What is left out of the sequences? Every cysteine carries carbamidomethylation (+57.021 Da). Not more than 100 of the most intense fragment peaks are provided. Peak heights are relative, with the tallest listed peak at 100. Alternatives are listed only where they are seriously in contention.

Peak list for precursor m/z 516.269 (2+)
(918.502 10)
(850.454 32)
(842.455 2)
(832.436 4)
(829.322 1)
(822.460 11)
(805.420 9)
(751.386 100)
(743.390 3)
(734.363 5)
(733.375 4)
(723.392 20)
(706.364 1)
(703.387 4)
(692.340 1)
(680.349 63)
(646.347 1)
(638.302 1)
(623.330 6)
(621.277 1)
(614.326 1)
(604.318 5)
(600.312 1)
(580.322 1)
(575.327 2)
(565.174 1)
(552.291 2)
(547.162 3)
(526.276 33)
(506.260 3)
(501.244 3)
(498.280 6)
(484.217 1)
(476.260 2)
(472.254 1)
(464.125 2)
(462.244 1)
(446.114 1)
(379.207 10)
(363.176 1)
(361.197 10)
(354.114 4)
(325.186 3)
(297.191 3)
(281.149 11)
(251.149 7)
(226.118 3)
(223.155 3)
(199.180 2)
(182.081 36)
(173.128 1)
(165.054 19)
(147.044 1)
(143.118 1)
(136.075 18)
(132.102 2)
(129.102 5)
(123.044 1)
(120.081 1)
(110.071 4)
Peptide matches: {"HLQFPGAVY": "99%"}
Modified residues: none
Calculated monoisotopic mass: 1030.5236 Da
Bonds covered: 7 of 8
Observed mass: 1030.523 Da
Stretches of unproven order: H1-L2
Interpreted peaks:
y1	182.081
y2	281.149
y5	506.260
b2	251.149
b3	379.207
b4	526.276
b5	623.330
b6	680.349
b7	751.386
b8	850.454
b3-H2O	361.197
b7-H2O	733.375
b7-NH3	734.363
b8-H2O	832.436
a2	223.155
a4	498.280
a7	723.392
a8	822.460
int PGA	226.118
int PGAV	325.186
immonium H	110.071
immonium F	120.081
immonium Y	136.075

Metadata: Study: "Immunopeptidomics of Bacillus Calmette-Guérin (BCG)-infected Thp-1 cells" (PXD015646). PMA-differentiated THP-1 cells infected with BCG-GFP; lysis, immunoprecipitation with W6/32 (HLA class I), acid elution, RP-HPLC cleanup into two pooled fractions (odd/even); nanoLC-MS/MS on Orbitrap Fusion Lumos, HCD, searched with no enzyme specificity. The samples were not digested with a protease. Instrument = Orbitrap Fusion Lumos.